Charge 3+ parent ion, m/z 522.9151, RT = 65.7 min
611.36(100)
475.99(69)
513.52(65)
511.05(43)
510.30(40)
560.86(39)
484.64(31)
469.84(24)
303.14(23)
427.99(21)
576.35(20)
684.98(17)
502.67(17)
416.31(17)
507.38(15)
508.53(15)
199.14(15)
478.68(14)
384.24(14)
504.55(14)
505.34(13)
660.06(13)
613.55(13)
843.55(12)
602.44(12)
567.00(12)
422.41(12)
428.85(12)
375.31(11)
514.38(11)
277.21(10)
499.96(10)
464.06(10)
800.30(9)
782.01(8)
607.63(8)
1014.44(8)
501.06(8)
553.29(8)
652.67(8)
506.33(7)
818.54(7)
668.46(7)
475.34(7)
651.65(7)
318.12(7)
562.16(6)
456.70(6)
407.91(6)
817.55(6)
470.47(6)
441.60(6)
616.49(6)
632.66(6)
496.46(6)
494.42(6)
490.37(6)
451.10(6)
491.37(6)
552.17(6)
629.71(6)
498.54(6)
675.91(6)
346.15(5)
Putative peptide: [+26.0157]-DGFTTHDVDHIAGR (favoured, 80%)
Measured neutral mass: 1565.723 Da
Interpreted peaks:
* 303.14 = y3
* 416.31 = y4
* 553.29 = y5
* 277.21 = y5++
* 384.24 = y7++
* 510.30 = y9++
* 560.86 = y10++
* 611.36 = y11++
* 684.98 = y12++
* 475.99 = y13+++
* 199.14 = b2
* 346.15 = b3
* 800.30 = b7
* 1014.44 = b9
* 576.35 = b10++
* 422.41 = b11+++
* 375.31 = y7-H2O++
* 602.44 = y11-H2O++
* 675.91 = y12-H2O++
* 318.12 = a3

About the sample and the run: The sample material stems from Staphylococcus aureus subsp. aureus str. Newman. Peptides were produced with trypsin as the protease. Fragmentation mode: CID. Fragments were measured at unit resolution, so match them within 0.5 m/z.